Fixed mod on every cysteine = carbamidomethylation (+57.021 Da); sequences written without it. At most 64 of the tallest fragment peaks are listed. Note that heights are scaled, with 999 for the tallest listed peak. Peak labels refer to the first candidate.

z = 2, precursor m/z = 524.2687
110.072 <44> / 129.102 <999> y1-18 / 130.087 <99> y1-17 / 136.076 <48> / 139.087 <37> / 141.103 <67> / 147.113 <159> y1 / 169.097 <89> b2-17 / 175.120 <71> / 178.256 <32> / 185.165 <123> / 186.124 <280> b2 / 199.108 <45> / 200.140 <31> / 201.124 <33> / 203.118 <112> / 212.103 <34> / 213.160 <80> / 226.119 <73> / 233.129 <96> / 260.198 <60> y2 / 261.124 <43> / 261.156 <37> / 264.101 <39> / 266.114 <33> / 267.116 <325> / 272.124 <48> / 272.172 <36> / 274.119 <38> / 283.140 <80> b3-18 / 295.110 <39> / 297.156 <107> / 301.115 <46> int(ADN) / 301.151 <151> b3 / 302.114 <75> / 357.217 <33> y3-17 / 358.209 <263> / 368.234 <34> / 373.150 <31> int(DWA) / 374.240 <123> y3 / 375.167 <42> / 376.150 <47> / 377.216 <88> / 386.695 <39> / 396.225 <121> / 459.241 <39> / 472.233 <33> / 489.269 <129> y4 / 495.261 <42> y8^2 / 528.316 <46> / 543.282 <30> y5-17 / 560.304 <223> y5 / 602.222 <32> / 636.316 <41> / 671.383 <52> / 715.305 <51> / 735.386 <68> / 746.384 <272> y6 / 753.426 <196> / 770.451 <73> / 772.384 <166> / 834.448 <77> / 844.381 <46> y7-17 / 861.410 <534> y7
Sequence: GKDWADNLK via the M+1 peak 90%; M[Oxidation]FPQAVPNK 5%
Different peptides fit this precursor.
PTMs: none
Measured neutral mass: 1046.523 Da (M+1 peak)
Stretches of unproven order: none

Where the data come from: Organism of origin: Moorella thermoacetica ATCC 39073. Experimental condition: strain: ATCC 39073. The peptides result from digestion with trypsin. Note that the data were acquired on Orbitrap Fusion Lumos with HCD fragmentation.